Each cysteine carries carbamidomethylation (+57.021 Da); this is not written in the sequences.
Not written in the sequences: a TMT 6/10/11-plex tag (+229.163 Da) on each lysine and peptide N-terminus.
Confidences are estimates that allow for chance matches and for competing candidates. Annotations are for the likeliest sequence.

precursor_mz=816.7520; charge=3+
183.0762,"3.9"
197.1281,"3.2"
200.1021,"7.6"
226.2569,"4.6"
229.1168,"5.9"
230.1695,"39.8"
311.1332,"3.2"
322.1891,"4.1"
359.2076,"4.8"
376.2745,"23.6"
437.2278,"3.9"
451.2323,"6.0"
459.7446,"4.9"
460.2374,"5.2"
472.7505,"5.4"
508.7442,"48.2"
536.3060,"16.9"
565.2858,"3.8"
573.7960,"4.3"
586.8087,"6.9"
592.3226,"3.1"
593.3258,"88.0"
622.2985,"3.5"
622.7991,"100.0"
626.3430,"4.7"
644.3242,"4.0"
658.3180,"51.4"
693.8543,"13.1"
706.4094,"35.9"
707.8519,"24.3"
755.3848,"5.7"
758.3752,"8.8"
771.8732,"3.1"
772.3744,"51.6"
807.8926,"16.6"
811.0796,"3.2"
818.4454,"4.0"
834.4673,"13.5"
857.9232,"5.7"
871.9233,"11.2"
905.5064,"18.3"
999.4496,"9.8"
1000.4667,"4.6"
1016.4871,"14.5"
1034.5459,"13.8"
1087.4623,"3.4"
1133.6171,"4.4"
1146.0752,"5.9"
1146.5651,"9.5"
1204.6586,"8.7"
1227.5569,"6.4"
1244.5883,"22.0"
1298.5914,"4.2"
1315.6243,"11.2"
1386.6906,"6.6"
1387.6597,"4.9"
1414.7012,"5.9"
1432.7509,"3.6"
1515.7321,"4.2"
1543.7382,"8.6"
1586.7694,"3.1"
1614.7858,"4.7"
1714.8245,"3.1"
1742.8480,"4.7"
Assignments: 376.27 (y1), 536.31 (y2), 593.33 (y3), 706.41 (y4), 834.47 (y5), 905.51 (y6), 1034.55 (y7), 1133.62 (y8), 1204.66 (y9), 1432.75 (y11), 359.21 (b1), 322.19 (b4^2+), 451.23 (b6^2+), 1016.49 (b7), 508.74 (b7^2+), 565.29 (b8^2+), 1244.59 (b9), 622.80 (b9^2+), 1315.62 (b10), 658.32 (b10^2+), 1414.70 (b11), 707.85 (b11^2+), 1543.74 (b12), 772.37 (b12^2+), 1614.79 (b13), 807.89 (b13^2+), 1742.85 (b14), 871.92 (b14^2+), 626.34 (b4-17), 755.38 (b5-17), 999.45 (b7-17), 1227.56 (b9-17), 1298.59 (b10-17), 811.08 (prec-17^3+), 200.10 (int AQ), 229.12 (int DL), 230.17 (whole tag)
Best candidate: EGAREEDLDAVEAQIGCK
Confidence: 99%
Competing matches: n/a
Modifications: only the fixed ones; Error: -1.1 ppm; Intensity explained: 84%; Backbone bonds with an ion: 14 of 17; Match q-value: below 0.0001; From protein: F-box only protein 3 (FBXO3, Q9UK99); Taxon: Homo sapiens; Order taken from the database: G2-R4

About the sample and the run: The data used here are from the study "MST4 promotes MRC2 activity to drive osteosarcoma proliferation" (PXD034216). This one is from Homo sapiens. Conditions of this sample: strain: SaOS-2; material: osteosarcoma cells; tmt mix: MST4 overexpression and empty vector control, three replicates each. The proteins were cleaved with trypsin. The instrument was Orbitrap Fusion, and the fragmentation method was HCD.